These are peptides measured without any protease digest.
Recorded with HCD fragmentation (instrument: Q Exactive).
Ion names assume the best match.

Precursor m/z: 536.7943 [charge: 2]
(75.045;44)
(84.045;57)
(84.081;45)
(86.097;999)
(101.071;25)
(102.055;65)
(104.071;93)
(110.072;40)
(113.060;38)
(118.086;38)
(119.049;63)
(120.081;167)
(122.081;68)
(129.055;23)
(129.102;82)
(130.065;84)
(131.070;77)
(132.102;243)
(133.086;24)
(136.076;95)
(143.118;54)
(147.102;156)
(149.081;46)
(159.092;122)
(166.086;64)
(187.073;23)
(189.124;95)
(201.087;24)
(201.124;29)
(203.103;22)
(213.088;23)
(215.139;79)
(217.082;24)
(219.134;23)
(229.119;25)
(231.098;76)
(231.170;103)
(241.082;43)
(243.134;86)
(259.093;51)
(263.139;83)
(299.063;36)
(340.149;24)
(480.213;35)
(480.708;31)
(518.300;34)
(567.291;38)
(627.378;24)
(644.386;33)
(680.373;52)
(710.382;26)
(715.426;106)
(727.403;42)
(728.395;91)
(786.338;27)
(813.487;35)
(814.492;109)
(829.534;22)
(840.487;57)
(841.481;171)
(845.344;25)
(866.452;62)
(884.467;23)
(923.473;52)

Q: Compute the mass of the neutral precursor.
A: The neutral mass is 1071.574 Da, from (m/z − 1.00728) × 2.

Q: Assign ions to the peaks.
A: 132.102 is y1 +I, 189.124 is y2 +G, 644.386 is y5 +RLW, 715.426 is y6 +A, 814.492 is y7 +V, 259.093 is b2 +EE, 884.467 is b7, 241.082 is b2-H2O, 340.149 is b3-H2O, 567.291 is b5-H2O, 680.373 is b6-H2O, 866.452 is b7-H2O, 923.473 is b8-H2O, 102.055 is a1, 231.098 is a2, 201.124 is int. EV-CO, 229.119 is int. EV, 84.045 is imm(E-H2O), 86.097 is imm(L/I), 159.092 is imm(W)

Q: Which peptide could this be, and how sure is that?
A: EEVARLWGI
Confidence: 0.85
Lower-ranked matches: EEVARLWGL, 0.15
Mass alone cannot separate the I and L versions.

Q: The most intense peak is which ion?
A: You are looking at imm(L/I) at m/z 86.097, which corresponds to the immonium ion of leucine or isoleucine.

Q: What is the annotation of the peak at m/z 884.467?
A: m/z 884.467 is b7: the first 7 residues (EEVARLW), charge 1+.

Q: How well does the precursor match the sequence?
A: The deviation from the calculated m/z of 536.7929 is +2.6 ppm.